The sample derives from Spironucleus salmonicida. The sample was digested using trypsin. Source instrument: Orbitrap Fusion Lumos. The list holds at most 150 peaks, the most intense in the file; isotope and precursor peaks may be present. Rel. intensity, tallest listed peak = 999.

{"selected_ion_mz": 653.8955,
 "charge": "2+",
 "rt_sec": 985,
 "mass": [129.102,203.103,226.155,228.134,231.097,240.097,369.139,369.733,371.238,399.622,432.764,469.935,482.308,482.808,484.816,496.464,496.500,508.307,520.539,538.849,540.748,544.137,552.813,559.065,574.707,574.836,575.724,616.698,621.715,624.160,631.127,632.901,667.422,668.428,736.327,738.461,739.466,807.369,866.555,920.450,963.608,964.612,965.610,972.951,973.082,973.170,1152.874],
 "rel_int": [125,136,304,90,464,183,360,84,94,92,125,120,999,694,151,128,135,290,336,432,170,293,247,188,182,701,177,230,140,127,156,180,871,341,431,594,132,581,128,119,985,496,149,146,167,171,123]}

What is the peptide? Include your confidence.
{"TELPKAPAKPVR": 0.99}

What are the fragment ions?
203.10: a2
226.16: internal PK
231.10: b2
369.73: y7^2+
371.24: y3
482.31: y9^2+
482.81: y9^2+ isotope
538.85: y10^2+
667.42: y6
668.43: y6 isotope
738.46: y7
739.47: y7 isotope
866.56: y8
963.61: y9
964.61: y9 isotope
965.61: y9 2nd isotope

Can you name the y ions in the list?
y3, y6, y7, y8, y9 and y10.

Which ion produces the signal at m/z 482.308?
m/z 482.308 = y9^2+; the last 9 residues (PKAPAKPVR), charge 2+.

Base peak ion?
The ion observed at m/z 482.308 is y9^2+. It represents the last 9 residues (PKAPAKPVR), charge 2+.

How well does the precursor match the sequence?
Compared with the calculated m/z (653.8957), the error amounts to -0.3 ppm.